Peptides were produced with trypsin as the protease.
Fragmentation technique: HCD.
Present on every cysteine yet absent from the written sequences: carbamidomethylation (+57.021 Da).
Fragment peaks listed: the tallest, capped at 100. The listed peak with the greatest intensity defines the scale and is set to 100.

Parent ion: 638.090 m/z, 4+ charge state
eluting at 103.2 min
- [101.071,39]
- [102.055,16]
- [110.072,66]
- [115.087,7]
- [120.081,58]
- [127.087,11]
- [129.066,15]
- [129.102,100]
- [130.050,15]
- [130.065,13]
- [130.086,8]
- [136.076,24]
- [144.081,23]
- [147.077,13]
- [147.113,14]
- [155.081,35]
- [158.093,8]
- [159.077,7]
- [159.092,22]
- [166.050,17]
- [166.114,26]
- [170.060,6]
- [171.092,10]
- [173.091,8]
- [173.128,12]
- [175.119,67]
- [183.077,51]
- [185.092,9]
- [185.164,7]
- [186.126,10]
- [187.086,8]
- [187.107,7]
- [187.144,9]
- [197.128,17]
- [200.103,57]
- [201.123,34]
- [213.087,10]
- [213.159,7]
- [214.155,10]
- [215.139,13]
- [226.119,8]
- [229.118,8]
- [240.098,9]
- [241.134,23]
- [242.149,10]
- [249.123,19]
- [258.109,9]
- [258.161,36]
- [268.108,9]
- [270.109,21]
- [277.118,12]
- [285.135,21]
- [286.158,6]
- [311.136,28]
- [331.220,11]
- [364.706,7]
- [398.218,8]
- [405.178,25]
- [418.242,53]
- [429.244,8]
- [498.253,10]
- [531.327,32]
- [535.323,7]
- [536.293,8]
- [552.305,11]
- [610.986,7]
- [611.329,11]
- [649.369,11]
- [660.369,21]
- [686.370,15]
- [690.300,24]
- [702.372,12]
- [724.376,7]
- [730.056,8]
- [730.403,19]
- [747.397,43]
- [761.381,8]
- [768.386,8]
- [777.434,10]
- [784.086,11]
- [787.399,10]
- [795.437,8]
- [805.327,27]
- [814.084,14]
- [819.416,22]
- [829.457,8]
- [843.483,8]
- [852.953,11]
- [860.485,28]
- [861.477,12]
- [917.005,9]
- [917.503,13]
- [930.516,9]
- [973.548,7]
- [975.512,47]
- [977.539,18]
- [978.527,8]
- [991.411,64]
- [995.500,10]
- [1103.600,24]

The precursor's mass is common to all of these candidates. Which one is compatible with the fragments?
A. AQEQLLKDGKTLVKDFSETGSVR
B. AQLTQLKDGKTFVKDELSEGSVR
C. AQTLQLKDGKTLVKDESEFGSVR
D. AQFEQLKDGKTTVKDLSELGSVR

AQFEQLKDGKTTVKDLSELGSVR (D).

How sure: fairly confident
Labelled peaks: immonium Q 101.07, immonium E 102.06, immonium F 120.08, y1-NH3 158.09, y1 175.12, b2-NH3 183.08, b2 200.10, int QFE 405.18, y4 418.24, int KDGK 429.24, y5 531.33, y10(2+) 552.31, y18(3+) 649.37, y6 660.37, y7 747.40, y21(3+) 784.09, y15(2+) 795.44, y16(2+) 852.95, y8 860.49, y17(2+) 917.01, y17(2+) isotope 917.50, y18(2+) 973.55, y9 975.51, y10 1103.60